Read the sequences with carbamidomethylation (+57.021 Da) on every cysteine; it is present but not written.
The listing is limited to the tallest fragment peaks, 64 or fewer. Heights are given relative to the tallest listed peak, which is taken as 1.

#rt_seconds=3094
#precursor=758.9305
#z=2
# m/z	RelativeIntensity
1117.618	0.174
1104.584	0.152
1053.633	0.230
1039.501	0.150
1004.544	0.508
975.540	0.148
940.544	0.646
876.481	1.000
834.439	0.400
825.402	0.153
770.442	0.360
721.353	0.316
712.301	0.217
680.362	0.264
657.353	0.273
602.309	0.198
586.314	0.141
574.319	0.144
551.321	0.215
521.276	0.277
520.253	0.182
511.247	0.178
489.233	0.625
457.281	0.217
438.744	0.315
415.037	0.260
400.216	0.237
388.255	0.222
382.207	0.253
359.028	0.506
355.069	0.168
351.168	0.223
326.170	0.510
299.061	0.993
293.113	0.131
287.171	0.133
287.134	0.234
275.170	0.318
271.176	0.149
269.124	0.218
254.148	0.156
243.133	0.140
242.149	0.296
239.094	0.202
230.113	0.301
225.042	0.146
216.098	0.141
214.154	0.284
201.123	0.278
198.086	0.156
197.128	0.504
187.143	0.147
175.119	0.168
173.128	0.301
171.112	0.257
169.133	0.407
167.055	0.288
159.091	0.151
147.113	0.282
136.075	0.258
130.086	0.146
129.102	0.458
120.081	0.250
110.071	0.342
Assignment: IGTQLGILAEGLGM(ox)K
Confidence in the match: 0.90
Other possibilities: none
Formula: C66H117N17O21S | Calculated monoisotopic mass: 1515.8331 Da | Observed mass: 1515.846 Da | Residues whose order the peaks leave open: I1-G2, T3-Q4, G6-I7, A9-E10, G11-L12, G13-M14
Assignments:
y1+	147.113
y3+	351.168
y5+	521.276
y7+	721.353
y8+	834.439
y10+	1004.544
y11+	1117.618
b2+	171.112
b4+	400.216
y1-H2O+	129.102
y1-NH3+	130.086
y3-CH4SO+	287.171
y6-CH4SO+	586.314
y7-CH4SO+	657.353
y8-CH4SO+	770.442
y10-CH4SO+	940.544
y11-CH4SO+	1053.633
b3-H2O+	254.148
b4-H2O+	382.207

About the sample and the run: The peptides come from proteins digested with trypsin. How were the spectra acquired? On Q Exactive, using HCD.